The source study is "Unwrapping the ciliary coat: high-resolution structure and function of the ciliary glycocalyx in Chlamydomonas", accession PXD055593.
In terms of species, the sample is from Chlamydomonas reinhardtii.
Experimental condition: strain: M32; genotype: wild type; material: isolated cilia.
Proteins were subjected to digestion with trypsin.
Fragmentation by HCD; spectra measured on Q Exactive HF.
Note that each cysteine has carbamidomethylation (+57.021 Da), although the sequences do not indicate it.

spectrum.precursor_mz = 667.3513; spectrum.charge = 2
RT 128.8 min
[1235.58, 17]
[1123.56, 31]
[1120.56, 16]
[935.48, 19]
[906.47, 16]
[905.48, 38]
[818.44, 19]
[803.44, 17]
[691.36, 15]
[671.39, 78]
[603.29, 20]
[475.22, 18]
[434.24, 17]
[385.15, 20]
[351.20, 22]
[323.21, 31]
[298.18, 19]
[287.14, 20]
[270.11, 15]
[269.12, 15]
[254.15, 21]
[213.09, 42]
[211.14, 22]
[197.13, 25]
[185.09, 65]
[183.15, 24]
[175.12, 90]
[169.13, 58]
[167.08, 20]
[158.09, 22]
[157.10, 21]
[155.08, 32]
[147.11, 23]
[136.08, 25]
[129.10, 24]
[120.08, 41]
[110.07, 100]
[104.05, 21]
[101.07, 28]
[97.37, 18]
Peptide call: LPSMSFPVSAAAR
ID confidence: firm
Other possibilities: nothing close
Chemical formula: C59H96N16O17S; Share of listed intensity explained: 34%; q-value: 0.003; Organism: Chlamydomonas reinhardtii; Peptide ends: one end was not made by the enzyme
Fragment ions: 175.12 (y1); 671.39 (y7); 818.44 (y8); 905.48 (y9); 1123.56 (y11); 211.14 (b2); 298.18 (b3); 158.09 (y1-NH3); 183.15 (a2); 104.05 (Imm-M); 120.08 (Imm-F)